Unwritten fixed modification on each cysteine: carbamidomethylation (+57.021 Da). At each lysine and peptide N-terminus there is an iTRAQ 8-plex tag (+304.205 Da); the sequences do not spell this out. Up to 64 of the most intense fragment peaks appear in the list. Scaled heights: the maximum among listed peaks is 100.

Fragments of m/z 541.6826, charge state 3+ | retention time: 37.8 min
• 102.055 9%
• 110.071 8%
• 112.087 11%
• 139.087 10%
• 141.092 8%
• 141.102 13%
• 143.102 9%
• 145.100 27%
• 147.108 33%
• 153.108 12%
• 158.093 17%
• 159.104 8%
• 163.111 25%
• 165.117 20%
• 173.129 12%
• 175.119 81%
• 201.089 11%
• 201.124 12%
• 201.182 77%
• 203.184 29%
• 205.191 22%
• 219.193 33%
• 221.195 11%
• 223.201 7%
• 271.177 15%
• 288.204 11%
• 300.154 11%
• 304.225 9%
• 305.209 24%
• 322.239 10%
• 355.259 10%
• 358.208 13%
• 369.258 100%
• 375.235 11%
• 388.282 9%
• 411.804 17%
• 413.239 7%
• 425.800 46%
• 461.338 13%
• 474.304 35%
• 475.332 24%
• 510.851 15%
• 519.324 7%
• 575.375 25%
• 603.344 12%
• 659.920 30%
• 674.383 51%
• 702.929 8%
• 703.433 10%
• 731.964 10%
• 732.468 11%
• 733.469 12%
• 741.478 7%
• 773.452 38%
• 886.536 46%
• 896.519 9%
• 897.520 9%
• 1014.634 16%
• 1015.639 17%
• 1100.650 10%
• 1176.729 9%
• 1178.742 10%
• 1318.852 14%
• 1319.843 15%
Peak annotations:
ion	m/z
y1	175.119
y2	288.204
y3	375.235
y4	474.304
y5	603.344
y6	674.383
y7	773.452
y8	886.536
b1^2+	369.258
b2^2+	425.800
b3^2+	475.332
b4^2+	510.851
b5^2+	575.375
y1-17	158.093
y2-17	271.177
y3-17	358.208
b7-17^2+	659.920
internal-SL-28	173.129
internal-AE	201.089
internal-SL	201.124
internal-VAE	300.154
internal-LVAE	413.239
imm. E	102.055
imm. R-17	112.087
Leading candidate: KLVAEVSLR (very high, 99%)
Modified residues: only the fixed ones
Formula: C59[13C]14H131N19[15N]2O19
Error: -5.0 ppm
Explained intensity: 51%
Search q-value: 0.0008
Measured neutral mass: 1622.026 Da

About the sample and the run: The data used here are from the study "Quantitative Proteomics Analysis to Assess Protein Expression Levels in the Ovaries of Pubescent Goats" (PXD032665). Species sampled: Capra hircus. Recorded for this sample: strain: Anhui white goat; material: ovary; itraq mix: prepubertal and pubertal ovaries. The protease used was trypsin. Acquisition was done on Q Exactive HF.